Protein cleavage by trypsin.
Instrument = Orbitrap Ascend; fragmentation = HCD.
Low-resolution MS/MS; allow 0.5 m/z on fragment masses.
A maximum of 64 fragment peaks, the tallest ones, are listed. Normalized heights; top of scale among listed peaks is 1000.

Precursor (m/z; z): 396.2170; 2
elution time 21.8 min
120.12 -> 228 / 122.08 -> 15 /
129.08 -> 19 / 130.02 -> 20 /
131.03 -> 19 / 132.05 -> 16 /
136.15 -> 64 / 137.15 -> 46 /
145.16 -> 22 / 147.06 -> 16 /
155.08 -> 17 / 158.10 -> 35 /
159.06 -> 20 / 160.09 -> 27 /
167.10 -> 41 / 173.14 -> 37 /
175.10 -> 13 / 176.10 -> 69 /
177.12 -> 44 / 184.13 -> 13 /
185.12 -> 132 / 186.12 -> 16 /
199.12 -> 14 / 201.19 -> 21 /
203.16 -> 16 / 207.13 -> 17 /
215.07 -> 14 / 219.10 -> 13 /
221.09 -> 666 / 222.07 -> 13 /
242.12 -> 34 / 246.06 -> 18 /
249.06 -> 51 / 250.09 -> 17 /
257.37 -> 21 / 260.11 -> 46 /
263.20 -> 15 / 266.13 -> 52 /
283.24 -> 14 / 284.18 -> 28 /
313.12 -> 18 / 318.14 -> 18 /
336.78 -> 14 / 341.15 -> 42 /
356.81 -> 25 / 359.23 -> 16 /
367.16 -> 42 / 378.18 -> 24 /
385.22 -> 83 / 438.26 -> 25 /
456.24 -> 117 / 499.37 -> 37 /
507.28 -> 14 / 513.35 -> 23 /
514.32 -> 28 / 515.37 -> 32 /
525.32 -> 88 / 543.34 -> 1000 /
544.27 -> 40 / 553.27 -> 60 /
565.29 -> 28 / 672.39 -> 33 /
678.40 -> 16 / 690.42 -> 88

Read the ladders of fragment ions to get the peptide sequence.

Converting the precursor at m/z 396.2170 (2+) to neutral mass gives 790.419 Da.

The y series goes from the C-terminus, and its starting value is water plus a proton (19.018):
y(n) 185.12: +166.10 = a gap, not read here
y(n) 284.18: +99.06 = V
y(n) 385.22: +101.04 = T
y(n) 456.24: +71.02 = A
y(n) 543.34: +87.10 = S
y(n) 690.42: +147.08 = F
Gap between the last y ion and the whole peptide (MH+): 101.01 = T

Putting the steps together: TFSATV<166.10>. This is not a full sequence.

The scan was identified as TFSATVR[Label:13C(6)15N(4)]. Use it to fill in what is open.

166.10 Da is R[Label:13C(6)15N(4)], whose residues add up to 166.109.
Whole peptide: calculated 790.421 Da, measured 790.419.

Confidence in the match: 99%
Identified fragments: 185.12 y1+, 284.18 y2+, 385.22 y3+, 456.24 y4+, 543.34 y5+, 690.42 y6+, 249.06 b2+, 167.10 y1-H2O+, 266.13 y2-H2O+, 367.16 y3-H2O+, 438.26 y4-H2O+, 525.32 y5-H2O+, 672.39 y6-H2O+, 221.09 a2+, 120.12 immonium F, 544.27 y5+ isotope